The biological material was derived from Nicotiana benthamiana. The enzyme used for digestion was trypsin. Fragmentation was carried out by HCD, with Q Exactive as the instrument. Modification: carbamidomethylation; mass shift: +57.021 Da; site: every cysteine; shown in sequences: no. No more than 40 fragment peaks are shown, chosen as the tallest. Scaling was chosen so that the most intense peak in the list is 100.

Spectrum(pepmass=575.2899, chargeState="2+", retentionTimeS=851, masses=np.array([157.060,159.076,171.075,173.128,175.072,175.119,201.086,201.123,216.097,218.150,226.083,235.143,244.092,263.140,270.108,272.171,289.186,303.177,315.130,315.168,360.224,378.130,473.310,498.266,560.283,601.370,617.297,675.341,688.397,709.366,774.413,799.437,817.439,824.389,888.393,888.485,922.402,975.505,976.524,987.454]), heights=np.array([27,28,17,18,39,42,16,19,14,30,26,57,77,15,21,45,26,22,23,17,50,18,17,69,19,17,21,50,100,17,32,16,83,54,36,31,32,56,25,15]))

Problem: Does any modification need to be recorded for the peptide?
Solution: No reportable modification.

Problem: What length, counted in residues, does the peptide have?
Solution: 12 amino acid residues.

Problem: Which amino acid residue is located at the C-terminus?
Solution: K = lysine.

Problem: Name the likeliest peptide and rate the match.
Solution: SSSAESQIAAAK, very strong

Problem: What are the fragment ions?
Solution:
157.06 b2-H2O
159.08 int(SA)
175.07 b2
201.09 int(AE)
201.12 y2-NH3
216.10 int(SQ)
218.15 y2
244.09 b3-H2O
289.19 y3
315.13 b4-H2O
360.22 y4
473.31 y5
601.37 y6
688.40 y7
799.44 y8-H2O
817.44 y8
888.49 y9
975.51 y10